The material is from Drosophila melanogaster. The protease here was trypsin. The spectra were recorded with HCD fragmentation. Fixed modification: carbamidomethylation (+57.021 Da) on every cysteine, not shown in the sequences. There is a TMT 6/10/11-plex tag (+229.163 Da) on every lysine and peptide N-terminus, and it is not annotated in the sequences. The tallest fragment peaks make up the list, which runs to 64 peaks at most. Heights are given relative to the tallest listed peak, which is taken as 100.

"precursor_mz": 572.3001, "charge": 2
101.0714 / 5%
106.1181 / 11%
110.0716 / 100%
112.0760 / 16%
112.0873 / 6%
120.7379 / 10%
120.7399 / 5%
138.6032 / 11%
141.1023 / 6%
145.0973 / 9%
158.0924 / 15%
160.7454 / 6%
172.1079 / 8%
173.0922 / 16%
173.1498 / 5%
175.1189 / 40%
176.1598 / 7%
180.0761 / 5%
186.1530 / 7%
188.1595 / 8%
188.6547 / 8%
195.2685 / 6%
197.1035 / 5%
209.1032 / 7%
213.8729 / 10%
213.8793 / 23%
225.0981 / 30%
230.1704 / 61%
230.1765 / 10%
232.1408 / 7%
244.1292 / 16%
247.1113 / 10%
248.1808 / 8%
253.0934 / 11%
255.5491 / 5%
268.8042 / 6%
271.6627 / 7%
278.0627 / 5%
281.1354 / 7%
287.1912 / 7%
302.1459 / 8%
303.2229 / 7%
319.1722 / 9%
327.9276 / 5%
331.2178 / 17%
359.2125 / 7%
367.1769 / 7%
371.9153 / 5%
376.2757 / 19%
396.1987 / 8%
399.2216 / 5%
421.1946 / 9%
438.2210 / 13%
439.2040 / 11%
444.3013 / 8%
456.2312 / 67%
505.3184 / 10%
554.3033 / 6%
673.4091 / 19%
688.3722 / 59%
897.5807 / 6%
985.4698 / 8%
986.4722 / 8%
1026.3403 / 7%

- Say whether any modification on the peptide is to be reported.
  No, nothing to report.

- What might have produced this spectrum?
  TLEDHSGR
Chance of being right: 0.99
Alternatives: n/a

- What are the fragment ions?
  imm(H) = 110.0716; imm(R-NH3) = 112.0873; y1-NH3 = 158.0924; y1 = 175.1189; int HS-CO = 197.1035; int HS = 225.0981; tag ion = 230.1704; y2 = 232.1408; int DH = 253.0934; y3-NH3 = 302.1459; a1 = 303.2229; y3 = 319.1722; b1 = 331.2178; y4-H2O = 438.2210; y4-NH3 = 439.2040; b2 = 444.3013; y4 = 456.2312; b4 = 688.3722

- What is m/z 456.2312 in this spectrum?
  Ion: y4. m/z: 456.2312. Corresponds to the last 4 residues (HSGR), charge 1+.

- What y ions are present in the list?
  y1, y2, y3 and y4.

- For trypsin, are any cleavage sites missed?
  No.